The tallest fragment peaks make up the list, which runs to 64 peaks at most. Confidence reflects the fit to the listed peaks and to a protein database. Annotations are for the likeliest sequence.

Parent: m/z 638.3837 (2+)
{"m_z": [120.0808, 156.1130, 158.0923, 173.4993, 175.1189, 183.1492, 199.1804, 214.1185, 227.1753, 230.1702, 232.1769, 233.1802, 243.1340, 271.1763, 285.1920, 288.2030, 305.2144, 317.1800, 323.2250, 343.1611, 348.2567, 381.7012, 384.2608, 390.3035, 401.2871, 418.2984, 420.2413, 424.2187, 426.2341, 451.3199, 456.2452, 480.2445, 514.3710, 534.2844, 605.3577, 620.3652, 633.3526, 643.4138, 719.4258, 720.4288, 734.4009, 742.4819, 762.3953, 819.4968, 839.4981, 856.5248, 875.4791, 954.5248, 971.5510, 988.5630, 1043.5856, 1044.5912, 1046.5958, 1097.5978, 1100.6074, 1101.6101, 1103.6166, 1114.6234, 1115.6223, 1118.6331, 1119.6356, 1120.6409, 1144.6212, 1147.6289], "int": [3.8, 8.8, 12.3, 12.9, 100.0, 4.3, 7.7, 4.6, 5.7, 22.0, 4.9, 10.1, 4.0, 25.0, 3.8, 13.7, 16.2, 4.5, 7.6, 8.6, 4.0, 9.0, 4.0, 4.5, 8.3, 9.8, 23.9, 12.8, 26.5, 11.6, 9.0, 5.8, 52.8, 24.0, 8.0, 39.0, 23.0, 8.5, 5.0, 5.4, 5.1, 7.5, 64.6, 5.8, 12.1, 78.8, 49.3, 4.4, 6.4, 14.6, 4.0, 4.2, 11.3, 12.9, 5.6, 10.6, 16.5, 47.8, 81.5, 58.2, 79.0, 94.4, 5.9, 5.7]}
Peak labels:
| m/z | ion |
|---|---|
| 175.12 | y1 +R |
| 288.20 | y2 +L |
| 401.29 | y3 +I |
| 514.37 | y4 +L |
| 643.41 | y5 +E |
| 742.48 | y6 +V |
| 856.52 | y7 +N |
| 420.24 | b1 +[TMTpro]-D |
| 534.28 | b2 +N |
| 633.35 | b3 +V |
| 762.40 | b4 +E |
| 875.48 | b5 +L |
| 988.56 | b6 +I |
| 158.09 | y1-NH3 |
| 271.18 | y2-NH3 |
| 384.26 | y3-NH3 |
| 839.50 | y7-NH3 |
| 605.36 | a3 |
| 734.40 | a4 |
| 199.18 | LI-CO internal |
| 214.12 | NV internal |
| 227.18 | LI internal |
| 243.13 | EL internal |
| 343.16 | NVE internal |
| 456.25 | NVEL internal |
| 305.21 | whole tag |
Peptide candidates:
* [TMTpro]-DNVELILR [secure]
Theoretical neutral mass: 1274.7519 Da; Mass error: +0.7 ppm; Backbone bonds with an ion: 7 of 7; Precursor neutral mass: 1274.753 Da; Stretches of unproven order: none

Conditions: Organism of origin: Rattus norvegicus. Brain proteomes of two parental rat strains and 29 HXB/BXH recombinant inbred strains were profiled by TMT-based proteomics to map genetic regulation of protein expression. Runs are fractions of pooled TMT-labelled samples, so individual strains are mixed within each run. Recorded for this sample: material: whole brain. The digestion used trypsin. Instrument used: Orbitrap Fusion. Fragmentation used: HCD.